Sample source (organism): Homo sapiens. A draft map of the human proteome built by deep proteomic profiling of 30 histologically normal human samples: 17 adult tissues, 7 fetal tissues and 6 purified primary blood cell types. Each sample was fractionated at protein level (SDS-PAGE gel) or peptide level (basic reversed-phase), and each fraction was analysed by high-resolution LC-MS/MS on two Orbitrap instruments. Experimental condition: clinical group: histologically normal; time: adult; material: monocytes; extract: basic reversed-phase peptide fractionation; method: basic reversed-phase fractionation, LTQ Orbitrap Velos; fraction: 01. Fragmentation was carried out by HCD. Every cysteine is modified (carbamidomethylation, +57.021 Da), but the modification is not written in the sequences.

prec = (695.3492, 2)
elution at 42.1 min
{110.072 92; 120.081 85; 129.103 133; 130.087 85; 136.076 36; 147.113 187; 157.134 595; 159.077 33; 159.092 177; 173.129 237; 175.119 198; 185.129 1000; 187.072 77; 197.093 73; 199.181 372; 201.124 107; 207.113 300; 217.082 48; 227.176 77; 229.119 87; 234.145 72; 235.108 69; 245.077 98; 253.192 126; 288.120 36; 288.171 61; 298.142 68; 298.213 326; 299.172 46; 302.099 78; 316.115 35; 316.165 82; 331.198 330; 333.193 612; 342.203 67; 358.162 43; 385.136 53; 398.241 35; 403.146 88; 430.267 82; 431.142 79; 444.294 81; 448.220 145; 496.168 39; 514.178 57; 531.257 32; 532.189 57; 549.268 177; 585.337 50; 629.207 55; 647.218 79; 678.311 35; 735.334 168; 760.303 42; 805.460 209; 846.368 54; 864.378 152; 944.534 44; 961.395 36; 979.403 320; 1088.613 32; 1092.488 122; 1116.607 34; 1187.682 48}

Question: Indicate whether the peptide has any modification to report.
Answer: No modifications to list.

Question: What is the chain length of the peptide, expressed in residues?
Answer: Its length is 12 residues.

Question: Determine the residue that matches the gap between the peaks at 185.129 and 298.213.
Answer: The distance between the peaks is 113.084, which fits the residue mass of leucine or isoleucine (L/I), 113.084.

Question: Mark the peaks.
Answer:
185.129	b2
333.193	y2
157.134	a2
199.181	internal LI-CO
298.213	b3
979.403	y8
147.113	y1
159.092	imm(W)
549.268	y4
735.334	y6
864.378	y7
448.220	y3
129.103	y1-H2O
1092.488	y9
201.124	internal ID-CO
245.077	internal DE
403.146	internal GETD
229.119	internal ID
130.087	y1-NH3
316.165	y2-NH3
431.142	internal DEGE
302.099	internal DEG
227.176	internal LI
187.072	internal EG
342.203	internal LID
846.368	y7-H2O
217.082	internal TD
358.162	internal IDE
961.395	y8-H2O
288.120	internal GET
316.115	internal EGE
678.311	y5
159.077	internal EG-CO
531.257	y4-H2O

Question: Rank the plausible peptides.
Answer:
1) LALIDEGETDWK - confident

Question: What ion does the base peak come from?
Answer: The ion at m/z 185.129 is b2, corresponding to the first 2 residues (LA), charge 1+.